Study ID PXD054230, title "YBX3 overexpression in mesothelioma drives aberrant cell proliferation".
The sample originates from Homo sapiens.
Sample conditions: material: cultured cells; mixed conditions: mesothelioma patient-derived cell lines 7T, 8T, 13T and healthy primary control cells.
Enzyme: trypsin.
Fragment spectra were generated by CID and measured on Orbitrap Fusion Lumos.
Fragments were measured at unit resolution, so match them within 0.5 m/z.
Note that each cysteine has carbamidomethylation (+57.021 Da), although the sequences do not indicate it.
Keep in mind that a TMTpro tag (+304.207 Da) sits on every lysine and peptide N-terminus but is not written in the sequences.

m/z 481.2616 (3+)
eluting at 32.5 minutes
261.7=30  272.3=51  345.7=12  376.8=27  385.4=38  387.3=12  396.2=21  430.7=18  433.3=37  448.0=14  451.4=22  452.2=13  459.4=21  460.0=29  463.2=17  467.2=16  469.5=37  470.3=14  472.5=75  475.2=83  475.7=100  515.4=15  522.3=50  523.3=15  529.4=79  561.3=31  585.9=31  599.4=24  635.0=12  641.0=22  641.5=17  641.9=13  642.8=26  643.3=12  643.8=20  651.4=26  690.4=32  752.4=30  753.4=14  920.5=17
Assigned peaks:
- 272.3: y2
- 385.4: y3
- 522.3: y4
- 261.7: y4^2+
- 651.4: y5
- 752.4: y6
- 376.8: y6^2+
- 433.3: b1
- 561.3: b2
- 690.4: b3
- 396.2: b4^2+
- 920.5: b5
- 529.4: b6^2+
- 585.9: b7^2+
- 387.3: b4-18^2+
- 475.2: precursor-18^3+
- 523.3: y4 isotope
- 753.4: y6 isotope
Possible sequences:
- QQETEHIPR - 0.99
Formula: C55[13C]7H101N17[15N]2O20; Matched intensity: 53%; Bond coverage: 7 of 8; Organism: Homo sapiens; Order taken from the database: P8-R9